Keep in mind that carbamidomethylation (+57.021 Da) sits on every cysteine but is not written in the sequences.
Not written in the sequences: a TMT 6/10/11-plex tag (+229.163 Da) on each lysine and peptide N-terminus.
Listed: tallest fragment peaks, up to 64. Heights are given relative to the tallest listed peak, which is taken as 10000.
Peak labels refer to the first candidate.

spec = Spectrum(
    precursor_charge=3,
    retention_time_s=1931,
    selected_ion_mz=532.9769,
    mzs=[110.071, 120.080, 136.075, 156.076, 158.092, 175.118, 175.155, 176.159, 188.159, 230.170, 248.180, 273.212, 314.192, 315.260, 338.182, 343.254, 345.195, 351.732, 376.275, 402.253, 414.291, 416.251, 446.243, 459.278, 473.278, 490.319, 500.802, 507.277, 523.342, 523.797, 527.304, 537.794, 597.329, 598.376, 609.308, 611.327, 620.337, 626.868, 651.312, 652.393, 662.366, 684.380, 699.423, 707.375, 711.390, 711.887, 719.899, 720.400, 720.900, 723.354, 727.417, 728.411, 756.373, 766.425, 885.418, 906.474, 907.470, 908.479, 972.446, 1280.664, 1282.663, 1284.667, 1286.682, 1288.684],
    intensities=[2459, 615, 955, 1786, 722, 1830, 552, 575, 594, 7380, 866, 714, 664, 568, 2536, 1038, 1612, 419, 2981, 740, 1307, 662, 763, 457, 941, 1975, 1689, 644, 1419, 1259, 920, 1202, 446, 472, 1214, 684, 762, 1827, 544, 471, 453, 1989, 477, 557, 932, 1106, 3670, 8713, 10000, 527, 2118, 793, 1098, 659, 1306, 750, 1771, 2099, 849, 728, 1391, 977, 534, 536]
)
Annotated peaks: 376.28 y1; 523.34 y2; 652.39 y3; 766.43 y4; 626.87 y6(2+); 345.20 b1; 351.73 b2(2+); 416.25 b3(2+); 473.28 b4(2+); 537.79 b5(2+); 611.33 b6(2+); 527.30 parent-NH3(3+); 120.08 imm F; 230.17 tag ion
Leading candidate: DKENEFK (confident)
Chemical formula: C63[13C]12H120N13[15N]3O21
Matched intensity: 23%
Bonds covered: 6 of 6
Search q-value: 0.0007
Residues whose order the peaks leave open: none

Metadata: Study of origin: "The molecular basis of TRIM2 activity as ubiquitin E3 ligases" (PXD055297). Organisms in this study: Homo sapiens and Mus musculus. Recorded for this sample: method: TMT isobaric labelling, high pH reversed-phase fractionation, nanoLC-MS/MS DDA; fraction: fraction 10. Proteolysis was carried out with trypsin. Fragmentation | HCD.